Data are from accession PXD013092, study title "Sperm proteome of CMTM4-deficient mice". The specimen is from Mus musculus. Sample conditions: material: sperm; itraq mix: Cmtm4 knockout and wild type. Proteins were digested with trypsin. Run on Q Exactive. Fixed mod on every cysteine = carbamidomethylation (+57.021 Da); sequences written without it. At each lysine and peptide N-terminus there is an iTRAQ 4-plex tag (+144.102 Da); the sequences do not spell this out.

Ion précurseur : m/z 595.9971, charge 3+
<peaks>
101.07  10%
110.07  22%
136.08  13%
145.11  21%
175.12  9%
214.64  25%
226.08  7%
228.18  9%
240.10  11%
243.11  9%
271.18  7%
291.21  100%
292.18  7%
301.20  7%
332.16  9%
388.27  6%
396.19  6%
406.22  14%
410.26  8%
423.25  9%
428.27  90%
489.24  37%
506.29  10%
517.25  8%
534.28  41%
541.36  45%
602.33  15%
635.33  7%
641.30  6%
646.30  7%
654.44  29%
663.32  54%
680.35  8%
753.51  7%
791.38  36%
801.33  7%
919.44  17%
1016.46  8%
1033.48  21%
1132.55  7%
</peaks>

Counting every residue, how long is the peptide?
The peptide is 12 residues long.

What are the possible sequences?
FNQEQQNVILHK
Estimated confidence: 99%

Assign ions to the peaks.
Q immonium 101.07
H immonium 110.07
whole tag 145.11
y2^2+ 214.64
internal NQ 243.11
y3^2+ 271.18
y1 291.21
b1 292.18
b2 406.22
y2-18 410.26
y2 428.27
a3 506.29
b3-17 517.25
b3 534.28
y3 541.36
a4 635.33
b4-17 646.30
y4 654.44
b4 663.32
y5 753.51
b5 791.38
b6 919.44
b7-17 1016.46
b7 1033.48
b8 1132.55

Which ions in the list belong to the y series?
y1, y2, y3, y4 and y5.

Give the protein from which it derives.
Cation channel sperm-associated protein 4 (Catsper4, Q8BVN3), residues 385 to 396.

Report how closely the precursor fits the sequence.
Calculation gives m/z 595.9998, hence an error of -4.6 ppm.

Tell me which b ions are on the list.
b1, b2, b3, b4, b5, b6, b7 and b8.